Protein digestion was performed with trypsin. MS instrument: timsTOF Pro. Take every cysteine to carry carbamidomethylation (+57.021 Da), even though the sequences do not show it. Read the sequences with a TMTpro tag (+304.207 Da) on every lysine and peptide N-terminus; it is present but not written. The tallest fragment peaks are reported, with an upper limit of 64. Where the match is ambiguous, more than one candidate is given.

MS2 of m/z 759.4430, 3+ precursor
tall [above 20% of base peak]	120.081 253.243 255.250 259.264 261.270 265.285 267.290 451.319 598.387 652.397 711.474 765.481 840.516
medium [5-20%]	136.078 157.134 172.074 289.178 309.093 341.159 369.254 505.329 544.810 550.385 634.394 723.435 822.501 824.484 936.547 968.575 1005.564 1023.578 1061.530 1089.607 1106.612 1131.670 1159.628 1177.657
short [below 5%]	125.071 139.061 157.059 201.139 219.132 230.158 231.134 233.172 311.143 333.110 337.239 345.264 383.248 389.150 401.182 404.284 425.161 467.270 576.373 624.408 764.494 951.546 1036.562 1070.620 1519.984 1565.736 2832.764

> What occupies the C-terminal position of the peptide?
That is lysine (K).

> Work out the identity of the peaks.
ion	m/z
y1 +K	451.319
y2 +F	598.387
y3 +L	711.474
y4 +E	840.516
y5 +Q	968.575
b1 +V	404.284
b2 +T	505.329
b3 +F	652.397
b4 +I	765.481
b5 +G	822.501
b6 +N	936.547
b7 +S	1023.578
y5-NH3	951.546
b7-H2O	1005.564
b8-H2O	1106.612
b9-H2O	1177.657
a3	624.408
imm(F)	120.081

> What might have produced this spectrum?
VTFIGNSTAIQELFK
Confidence: 0.99

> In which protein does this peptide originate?
Tubulin beta-5 chain (TUBB5, P69893), residues 365 to 379; it is shared, with other genes numbering 1.

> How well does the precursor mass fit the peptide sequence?
The m/z should be 759.4430 in theory, so the error is -0.1 ppm.

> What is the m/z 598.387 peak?
The signal at m/z 598.387 corresponds to y2, namely the last 2 residues (FK), charge 1+.

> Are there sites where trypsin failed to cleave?
Missed cleavages: none.